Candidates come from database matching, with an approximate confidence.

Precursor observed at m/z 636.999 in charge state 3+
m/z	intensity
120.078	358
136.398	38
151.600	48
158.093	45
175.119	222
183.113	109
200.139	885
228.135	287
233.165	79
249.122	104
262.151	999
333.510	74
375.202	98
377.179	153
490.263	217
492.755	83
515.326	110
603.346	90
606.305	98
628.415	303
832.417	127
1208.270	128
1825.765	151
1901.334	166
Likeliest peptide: NIFTFNLNLNDILN[Deamidated]SR
Estimated probability: 50%
Other possibilities: NIFTFNLNLNDIIN[Deamidated]SR, 50%
Precursor neutral mass: 1907.975 Da
Assignments (top candidate): y1-NH3 = 158.093; y1 = 175.119; a2 = 200.139; b2 = 228.135; FT internal = 249.122; y2 = 262.151; b3 = 375.202; y3 = 377.179; y4 = 490.263; y5 = 603.346; y7 = 832.417

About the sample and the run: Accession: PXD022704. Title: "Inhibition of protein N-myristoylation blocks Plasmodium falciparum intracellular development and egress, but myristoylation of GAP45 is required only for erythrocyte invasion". Organism of origin: Plasmodium falciparum 3D7. Conditions of this sample: strain: 3D7; material: schizont-stage parasites (saponin-lysed infected erythrocytes); treatment: vehicle (DMSO); time: 11 hours labelling, 34 to 45 hours post-invasion; medium: RPMI 1640 with Albumax II; extract: YnMyr-labelled proteins, neutravidin enriched. Digestion was done with trypsin. MS used: Q Exactive.